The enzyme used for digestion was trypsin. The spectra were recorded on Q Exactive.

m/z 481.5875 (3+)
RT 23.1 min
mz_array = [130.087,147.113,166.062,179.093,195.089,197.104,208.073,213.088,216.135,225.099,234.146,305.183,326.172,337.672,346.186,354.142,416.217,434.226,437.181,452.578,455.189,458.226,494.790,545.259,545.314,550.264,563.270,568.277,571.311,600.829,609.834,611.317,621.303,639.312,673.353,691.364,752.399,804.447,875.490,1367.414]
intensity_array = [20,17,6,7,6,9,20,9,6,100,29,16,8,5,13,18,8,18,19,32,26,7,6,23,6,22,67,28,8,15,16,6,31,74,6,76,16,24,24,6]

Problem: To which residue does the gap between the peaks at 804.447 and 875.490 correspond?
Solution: Gap: 71.043 | Match: alanine (A) | Residue mass: 71.037

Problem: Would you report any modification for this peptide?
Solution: Negative.

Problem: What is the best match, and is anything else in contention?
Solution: SHETLAIKEEASK, confident

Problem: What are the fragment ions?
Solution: 130.09 is y1-NH3, 147.11 is y1, 197.10 is a2, 216.14 is y2-H2O, 225.10 is b2, 234.15 is y2, 305.18 is y3, 337.67 is y6-NH3++, 346.19 is y6++, 354.14 is b3, 416.22 is y4-H2O, 434.23 is y4, 437.18 is b4-H2O, 452.58 is y12+++, 455.19 is b4, 458.23 is int KEEA, 494.79 is y9++, 545.26 is y5-H2O, 545.31 is y10++, 550.26 is b5-H2O, 563.27 is y5, 568.28 is b5, 600.83 is y11-H2O++, 609.83 is y11++, 611.32 is a6, 621.30 is b6-H2O, 639.31 is b6, 673.35 is y6-H2O, 691.36 is y6, 752.40 is b7, 804.45 is y7, 875.49 is y8